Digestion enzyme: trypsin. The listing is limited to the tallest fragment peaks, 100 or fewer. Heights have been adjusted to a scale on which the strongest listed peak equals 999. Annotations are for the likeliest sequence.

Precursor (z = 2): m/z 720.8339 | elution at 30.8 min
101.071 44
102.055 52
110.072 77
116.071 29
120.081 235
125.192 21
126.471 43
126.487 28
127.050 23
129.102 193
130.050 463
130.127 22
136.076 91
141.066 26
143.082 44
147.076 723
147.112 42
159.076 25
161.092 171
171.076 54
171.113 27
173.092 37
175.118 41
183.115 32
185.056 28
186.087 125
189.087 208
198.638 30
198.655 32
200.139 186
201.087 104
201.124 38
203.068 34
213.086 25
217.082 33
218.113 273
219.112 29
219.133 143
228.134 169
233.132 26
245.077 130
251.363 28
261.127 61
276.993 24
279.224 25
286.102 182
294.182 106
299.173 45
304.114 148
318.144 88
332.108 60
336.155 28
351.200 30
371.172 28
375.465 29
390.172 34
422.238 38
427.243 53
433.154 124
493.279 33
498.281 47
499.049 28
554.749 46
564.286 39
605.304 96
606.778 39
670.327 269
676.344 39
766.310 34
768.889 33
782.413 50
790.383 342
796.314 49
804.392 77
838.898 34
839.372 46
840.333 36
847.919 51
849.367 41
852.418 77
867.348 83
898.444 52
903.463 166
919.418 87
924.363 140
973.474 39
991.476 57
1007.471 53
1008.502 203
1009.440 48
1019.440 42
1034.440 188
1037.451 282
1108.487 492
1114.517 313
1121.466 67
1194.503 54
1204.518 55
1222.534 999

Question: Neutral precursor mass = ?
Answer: The m/z less the proton mass (1.00728), all multiplied by 2, is 1439.653 Da.

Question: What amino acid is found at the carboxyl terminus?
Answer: It is serine (S).

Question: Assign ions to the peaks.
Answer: y2 (219.133); y8 (782.413); y10 (1008.502); b2 (189.087); b3 (304.114); b4 (433.154); b7 (796.314); b8 (867.348); b9 (924.363); b10 (1037.451); b11 (1108.487); b11^2 (554.749); b12 (1222.534); y2-18 (201.124); y10-17 (991.476); b2-18 (171.076); b3-18 (286.102); b10-18 (1019.440); b12-18 (1204.518); a2 (161.092); internal LAN (299.173); internal SDE (332.108); internal PEHAGL (605.304); immonium E (102.055); immonium H (110.072)

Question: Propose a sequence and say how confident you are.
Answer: TSDEPEHAGLANIS (confidence 99%)

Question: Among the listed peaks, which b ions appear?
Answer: b2, b3, b4, b7, b8, b9, b10, b11 and b12.

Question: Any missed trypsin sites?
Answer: No, none.